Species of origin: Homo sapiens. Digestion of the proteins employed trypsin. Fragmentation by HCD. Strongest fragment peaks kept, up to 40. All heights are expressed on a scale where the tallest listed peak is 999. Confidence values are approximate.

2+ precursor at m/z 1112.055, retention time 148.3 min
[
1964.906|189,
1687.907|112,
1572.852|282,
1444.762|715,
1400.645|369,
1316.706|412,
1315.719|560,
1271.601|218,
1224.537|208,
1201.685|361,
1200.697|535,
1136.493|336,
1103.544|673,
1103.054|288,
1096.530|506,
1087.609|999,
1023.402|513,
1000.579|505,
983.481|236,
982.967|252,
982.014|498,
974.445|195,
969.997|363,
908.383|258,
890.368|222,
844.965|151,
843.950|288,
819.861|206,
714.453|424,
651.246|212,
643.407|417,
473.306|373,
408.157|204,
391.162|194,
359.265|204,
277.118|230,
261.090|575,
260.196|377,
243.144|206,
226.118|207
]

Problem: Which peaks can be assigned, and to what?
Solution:
y11: 1087.609
y14: 1444.762
precursor-NH3^2: 1103.544
b2: 261.090
y13: 1315.719
y12: 1200.697
b8: 1023.402
y10: 1000.579
y18^2: 982.014
y7: 714.453
y6: 643.407
y2: 260.196
y4: 473.306
b9: 1136.493
y16^2: 843.950
precursor-H2O^2: 1103.054
y15: 1572.852
b7: 908.383
internal EF: 277.118
b7-H2O: 890.368
b5: 651.246
internal NK: 243.144
y3: 359.265
b3: 408.157
internal FEN: 391.162

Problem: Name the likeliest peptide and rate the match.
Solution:
#1 MEFENKEDLSGTQAGLNVIK (confidence 99%)

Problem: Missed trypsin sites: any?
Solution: The missed-cleavage count is 1, with no cut after K6.

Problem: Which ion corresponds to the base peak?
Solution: The annotation at m/z 1087.609 is y11, which stands for the last 11 residues (SGTQAGLNVIK), charge 1+.

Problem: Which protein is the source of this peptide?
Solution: Cilia- and flagella-associated protein 298 (CFAP298, P57076), residues 166 to 185.

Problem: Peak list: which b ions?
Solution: b2, b3, b5, b7, b8 and b9.